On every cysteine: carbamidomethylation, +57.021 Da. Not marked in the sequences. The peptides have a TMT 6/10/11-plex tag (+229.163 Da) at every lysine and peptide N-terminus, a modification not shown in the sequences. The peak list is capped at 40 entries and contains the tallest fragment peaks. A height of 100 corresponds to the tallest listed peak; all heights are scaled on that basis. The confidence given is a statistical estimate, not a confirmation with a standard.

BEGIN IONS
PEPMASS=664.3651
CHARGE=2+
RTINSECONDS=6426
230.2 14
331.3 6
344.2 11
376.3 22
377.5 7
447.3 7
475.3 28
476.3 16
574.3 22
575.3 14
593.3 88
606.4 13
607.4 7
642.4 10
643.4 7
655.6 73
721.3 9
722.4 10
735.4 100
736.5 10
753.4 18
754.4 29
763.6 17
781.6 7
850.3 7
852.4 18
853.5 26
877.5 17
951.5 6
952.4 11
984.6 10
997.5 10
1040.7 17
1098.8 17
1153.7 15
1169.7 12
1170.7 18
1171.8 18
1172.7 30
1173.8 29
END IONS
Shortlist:
#1 TFDGLNYLR, probability 99%
Chemical formula: C58[13C]4H95N14[15N]O17
Calculated monoisotopic mass: 1326.7135 Da
Error: +1.6 ppm
Bond coverage: 7 of 8
Order taken from the database: G4-L5
Matched peaks: y6 at 735.4 | y7 at 850.3 | y8 at 997.5 | b1 at 331.3 | b3 at 593.3 | b5 at 763.6 | b6 at 877.5 | b7 at 1040.7 | b8 at 1153.7 | precursor-H2O++ at 655.6 | y6 M+1 at 736.5

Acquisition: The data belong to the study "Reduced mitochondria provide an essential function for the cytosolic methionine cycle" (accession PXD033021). The sample analysed here came from Paratrimastix pyriformis. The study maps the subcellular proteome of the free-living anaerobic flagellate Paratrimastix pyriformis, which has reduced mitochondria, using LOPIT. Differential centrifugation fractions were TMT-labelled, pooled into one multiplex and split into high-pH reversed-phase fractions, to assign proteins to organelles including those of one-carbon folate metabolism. Recorded for this sample: material: cells; tmt channels: differential centrifugation subcellular fractions (LOPIT). Digested with trypsin. These are CID spectra acquired on Orbitrap Fusion. Expect fragment mass errors of up to 0.5 m/z.